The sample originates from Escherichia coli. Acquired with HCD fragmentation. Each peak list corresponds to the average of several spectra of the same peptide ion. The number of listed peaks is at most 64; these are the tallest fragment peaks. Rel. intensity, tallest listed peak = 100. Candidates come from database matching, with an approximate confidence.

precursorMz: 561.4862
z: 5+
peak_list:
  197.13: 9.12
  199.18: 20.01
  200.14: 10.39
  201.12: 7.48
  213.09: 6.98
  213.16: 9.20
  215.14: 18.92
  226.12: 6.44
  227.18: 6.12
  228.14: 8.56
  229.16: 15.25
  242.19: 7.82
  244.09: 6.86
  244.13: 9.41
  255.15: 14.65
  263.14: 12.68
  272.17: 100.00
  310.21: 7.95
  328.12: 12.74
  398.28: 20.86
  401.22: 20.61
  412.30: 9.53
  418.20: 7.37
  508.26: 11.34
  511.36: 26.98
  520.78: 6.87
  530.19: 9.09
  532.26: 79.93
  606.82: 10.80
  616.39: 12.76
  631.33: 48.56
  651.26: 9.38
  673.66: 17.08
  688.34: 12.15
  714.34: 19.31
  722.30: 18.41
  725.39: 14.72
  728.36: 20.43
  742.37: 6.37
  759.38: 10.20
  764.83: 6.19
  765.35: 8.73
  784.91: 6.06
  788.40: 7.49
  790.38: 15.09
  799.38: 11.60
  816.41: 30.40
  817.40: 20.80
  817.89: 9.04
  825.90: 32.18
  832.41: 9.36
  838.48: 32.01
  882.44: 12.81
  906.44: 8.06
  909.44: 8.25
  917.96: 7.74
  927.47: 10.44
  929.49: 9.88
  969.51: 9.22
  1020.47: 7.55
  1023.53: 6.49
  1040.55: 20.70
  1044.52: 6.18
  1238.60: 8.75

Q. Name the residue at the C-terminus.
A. Arginine [R].

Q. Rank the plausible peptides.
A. LGLKVPDDMAIAGFHGHDIGQVMEPR (confidence 99%)

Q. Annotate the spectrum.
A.
197.13	VP internal
200.14	QV-CO internal
213.09	PD internal
228.14	QV internal
242.19	LK internal
255.15	y2-NH3
272.17	y2
328.12	PDD internal
398.28	GLKV internal
401.22	y3
412.30	b4
511.36	b5
520.78	b10^2
530.19	PDDMA internal
532.26	y4
631.33	y5
688.34	y12^2
742.37	y6-NH3
759.38	y6
790.38	y14^2
799.38	y7-NH3
816.41	y7
817.40	y7 13C
825.90	y15^2
838.48	b8
882.44	y16^2
909.44	y17-NH3^2
917.96	y17^2
929.49	y8
969.51	b9
1023.53	b10-NH3
1040.55	b10
1044.52	y9
1238.60	y11

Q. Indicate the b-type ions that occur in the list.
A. b4, b5, b8, b9 and b10.

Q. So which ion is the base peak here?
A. The identity of the m/z 272.17 peak is y2: the last 2 residues (PR), charge 1+.